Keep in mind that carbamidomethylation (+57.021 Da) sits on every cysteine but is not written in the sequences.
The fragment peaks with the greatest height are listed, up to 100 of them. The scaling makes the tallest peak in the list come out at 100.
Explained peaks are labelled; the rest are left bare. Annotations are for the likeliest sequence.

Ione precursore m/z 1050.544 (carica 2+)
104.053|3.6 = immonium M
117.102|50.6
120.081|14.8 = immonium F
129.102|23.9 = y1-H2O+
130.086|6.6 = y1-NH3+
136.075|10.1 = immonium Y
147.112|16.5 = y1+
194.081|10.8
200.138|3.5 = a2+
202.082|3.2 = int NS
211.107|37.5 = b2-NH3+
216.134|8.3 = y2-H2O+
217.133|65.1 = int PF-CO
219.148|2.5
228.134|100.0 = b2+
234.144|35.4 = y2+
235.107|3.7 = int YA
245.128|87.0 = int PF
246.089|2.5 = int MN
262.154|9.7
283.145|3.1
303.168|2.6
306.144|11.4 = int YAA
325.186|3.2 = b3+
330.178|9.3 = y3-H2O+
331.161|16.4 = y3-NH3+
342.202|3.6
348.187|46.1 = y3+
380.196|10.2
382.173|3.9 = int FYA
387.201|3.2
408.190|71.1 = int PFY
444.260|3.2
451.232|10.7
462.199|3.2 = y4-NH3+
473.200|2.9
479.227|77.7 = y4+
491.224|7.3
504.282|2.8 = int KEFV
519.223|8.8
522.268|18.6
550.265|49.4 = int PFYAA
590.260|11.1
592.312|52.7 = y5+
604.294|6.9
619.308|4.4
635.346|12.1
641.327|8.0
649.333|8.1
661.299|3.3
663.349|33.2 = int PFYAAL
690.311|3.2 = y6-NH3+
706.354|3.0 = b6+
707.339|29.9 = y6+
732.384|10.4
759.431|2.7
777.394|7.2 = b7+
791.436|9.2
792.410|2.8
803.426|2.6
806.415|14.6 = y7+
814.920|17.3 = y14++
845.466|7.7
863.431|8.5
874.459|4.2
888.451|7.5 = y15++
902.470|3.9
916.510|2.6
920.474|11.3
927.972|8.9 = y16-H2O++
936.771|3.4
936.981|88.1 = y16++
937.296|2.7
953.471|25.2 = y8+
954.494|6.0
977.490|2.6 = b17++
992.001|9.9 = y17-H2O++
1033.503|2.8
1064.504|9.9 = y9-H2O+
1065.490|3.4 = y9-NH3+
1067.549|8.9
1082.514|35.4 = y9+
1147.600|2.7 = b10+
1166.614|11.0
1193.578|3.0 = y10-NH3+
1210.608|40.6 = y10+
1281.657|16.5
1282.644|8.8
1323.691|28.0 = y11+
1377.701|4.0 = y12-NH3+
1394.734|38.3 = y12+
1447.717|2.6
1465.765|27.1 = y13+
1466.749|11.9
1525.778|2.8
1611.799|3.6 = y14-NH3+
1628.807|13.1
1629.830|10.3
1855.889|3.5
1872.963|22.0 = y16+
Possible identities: {"VQPFYAALKEFVDLMNSK": 0.99}
Chemical formula: C98H150N22O27S
Monoisotopic mass: 2099.0761 Da
Intensity explained: 77%
Protein match: Gamma-butyrobetaine dioxygenase (BBOX1, O75936)
Location: 307-324
Taxon: Homo sapiens

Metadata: The sample is from Homo sapiens. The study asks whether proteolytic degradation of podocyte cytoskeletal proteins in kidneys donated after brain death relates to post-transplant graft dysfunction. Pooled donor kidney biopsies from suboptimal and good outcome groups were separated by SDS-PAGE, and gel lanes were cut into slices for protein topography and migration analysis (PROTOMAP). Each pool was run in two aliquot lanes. Sample details: run type: fraction series; material: kidney cortex biopsy, pooled; fraction: gel slice 15. Digestion was done with trypsin. The spectra were recorded on Q Exactive HF.